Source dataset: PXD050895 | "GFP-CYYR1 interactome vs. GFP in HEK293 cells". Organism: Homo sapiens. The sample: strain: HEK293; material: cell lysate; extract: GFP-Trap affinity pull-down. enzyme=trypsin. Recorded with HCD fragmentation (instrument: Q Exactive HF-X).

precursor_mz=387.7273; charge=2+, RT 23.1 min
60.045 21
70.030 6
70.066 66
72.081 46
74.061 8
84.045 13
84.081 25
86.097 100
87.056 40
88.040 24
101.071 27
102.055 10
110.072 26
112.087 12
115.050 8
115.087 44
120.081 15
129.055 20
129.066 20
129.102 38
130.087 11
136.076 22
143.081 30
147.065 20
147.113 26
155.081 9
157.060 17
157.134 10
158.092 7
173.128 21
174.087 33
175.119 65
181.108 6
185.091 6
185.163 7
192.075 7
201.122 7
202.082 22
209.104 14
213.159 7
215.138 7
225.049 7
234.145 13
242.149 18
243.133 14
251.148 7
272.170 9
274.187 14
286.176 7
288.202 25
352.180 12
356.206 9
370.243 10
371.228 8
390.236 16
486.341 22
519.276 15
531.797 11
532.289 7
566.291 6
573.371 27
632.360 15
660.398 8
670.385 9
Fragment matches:
y1: 175.12
y2: 274.19
y4: 486.34
y5: 573.37
y6: 660.40
b2: 202.08
y1-NH3: 158.09
y3-NH3: 370.24
a1: 87.06
a2: 174.09
immonium S: 60.05
immonium V: 72.08
immonium L/I: 86.10
immonium R-NH3: 112.09
Assignment: NSSVIVR [0.99]
Molecular formula: C32H59N11O11
Error: +0.6 ppm
Bond coverage: 5 of 6
Residues whose order the peaks leave open: V4-I5